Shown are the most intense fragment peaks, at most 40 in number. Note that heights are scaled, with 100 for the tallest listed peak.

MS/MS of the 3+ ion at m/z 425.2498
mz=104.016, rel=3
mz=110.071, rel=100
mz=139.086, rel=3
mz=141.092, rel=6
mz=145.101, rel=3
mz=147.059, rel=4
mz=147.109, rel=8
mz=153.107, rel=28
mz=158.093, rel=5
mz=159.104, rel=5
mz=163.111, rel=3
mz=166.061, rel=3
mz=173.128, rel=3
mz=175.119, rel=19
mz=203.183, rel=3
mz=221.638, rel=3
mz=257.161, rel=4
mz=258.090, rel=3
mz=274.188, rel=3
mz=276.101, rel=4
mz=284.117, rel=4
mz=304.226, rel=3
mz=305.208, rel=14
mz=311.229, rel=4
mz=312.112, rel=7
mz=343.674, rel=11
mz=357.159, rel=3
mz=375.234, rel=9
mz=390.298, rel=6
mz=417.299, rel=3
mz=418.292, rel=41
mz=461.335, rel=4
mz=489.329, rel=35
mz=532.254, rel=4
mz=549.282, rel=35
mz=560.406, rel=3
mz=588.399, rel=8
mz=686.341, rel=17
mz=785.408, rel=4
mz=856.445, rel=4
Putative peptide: [+304.2054]-IAVHC[+71.0371]TVR 0.90
Modified residues: an iTRAQ 8-plex tag on the N-terminus and propionamide on C5 | Precursor mass error: -0.3 ppm | Matched intensity: 76% | Bond coverage: 7 of 7 | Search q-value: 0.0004
Peak identities: 175.12 = y1, 274.19 = y2, 375.23 = y3, 549.28 = y4, 686.34 = y5, 343.67 = y5 2+, 785.41 = y6, 856.45 = y7, 418.29 = b1, 489.33 = b2, 588.40 = b3, 158.09 = y1-NH3, 257.16 = y2-NH3, 532.25 = y4-NH3, 390.30 = a1, 461.34 = a2, 560.41 = a3, 258.09 = internal C[+71.0371]T-H2O, 276.10 = internal C[+71.0371]T, 284.12 = internal HC[+71.0371]-CO, 312.11 = internal HC[+71.0371], 110.07 = Imm-H

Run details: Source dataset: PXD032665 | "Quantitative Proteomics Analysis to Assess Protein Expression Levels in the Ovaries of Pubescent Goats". The sample originates from Capra hircus. Recorded for this sample: strain: Anhui white goat; material: ovary; itraq mix: prepubertal and pubertal ovaries. Digested with trypsin. MS used: Q Exactive HF.